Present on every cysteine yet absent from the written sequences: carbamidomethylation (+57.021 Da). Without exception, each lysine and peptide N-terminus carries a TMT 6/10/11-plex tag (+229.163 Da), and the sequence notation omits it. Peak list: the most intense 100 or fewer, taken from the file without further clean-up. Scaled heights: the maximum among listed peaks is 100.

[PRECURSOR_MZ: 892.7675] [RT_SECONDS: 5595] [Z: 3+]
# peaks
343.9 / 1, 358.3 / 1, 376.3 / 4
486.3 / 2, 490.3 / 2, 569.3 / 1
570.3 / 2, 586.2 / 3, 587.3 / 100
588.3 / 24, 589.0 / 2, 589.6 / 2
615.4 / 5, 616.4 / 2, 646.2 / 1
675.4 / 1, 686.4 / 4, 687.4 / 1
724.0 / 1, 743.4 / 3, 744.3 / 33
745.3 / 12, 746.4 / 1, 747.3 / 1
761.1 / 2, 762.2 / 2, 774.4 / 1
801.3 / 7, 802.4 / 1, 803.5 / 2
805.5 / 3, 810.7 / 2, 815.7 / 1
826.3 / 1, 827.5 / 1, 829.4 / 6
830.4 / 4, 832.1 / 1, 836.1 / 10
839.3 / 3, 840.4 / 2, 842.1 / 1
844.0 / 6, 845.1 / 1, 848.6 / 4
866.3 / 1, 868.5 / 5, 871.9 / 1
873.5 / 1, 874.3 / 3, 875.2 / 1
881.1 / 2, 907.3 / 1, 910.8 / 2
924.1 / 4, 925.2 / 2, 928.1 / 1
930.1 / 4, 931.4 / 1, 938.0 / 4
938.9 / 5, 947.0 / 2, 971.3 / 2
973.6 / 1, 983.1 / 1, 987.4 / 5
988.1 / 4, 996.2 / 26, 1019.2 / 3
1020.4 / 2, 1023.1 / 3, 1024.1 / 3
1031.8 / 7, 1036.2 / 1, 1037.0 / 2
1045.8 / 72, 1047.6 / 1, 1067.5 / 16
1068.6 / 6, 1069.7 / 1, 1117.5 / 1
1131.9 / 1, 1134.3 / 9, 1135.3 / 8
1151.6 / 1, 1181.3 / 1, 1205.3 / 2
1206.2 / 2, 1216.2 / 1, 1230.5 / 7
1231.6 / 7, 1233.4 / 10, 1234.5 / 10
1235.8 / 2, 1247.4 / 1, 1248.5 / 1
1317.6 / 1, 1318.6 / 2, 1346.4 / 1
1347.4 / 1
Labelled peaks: 376.3 [y1 +K], 490.3 [y2 +N], 587.3 [y3 +P], 686.4 [y4 +V], 801.3 [y5 +D], 805.5 [y11(2+)], 744.3 [b4], 1067.5 [b7 +LPI], 1230.5 [b8 +Y], 1045.8 [b15(2+)], 570.3 [y3-17], 839.3 [b5-18], 829.4 [a5], 996.2 [b14(2+) or b15-98(2+)], 588.3 [y3 M+1], 687.4 [y4 M+1], 745.3 [b4 M+1], 802.4 [y5 M+1], 840.4 [b5-18 M+1], 1068.6 [b7 M+1]
Top hit: QQEELPIYSS[Phospho]DFEDVPNK, 75% / QQEELPIYS[Phospho]SDFEDVPNK, 20%
The site of the modification is ambiguous.
Protein: Histone-lysine N-methyltransferase SETD2 (SETD2, Q9BYW2)
Residues: 1198-1215

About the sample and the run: The sample material stems from Homo sapiens. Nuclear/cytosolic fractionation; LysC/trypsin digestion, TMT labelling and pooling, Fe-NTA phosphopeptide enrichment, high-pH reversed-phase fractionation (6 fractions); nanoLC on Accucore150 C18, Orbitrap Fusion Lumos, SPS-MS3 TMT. Experimental condition: strain: HEK293T; material: cells; extract: phosphopeptide enrichment (Fe-NTA); fraction: 4. The protein sample was treated with trypsin for digestion. Peptides were fragmented with CID and the spectra were recorded on Orbitrap Fusion Lumos. Low-resolution MS/MS; allow 0.5 m/z on fragment masses.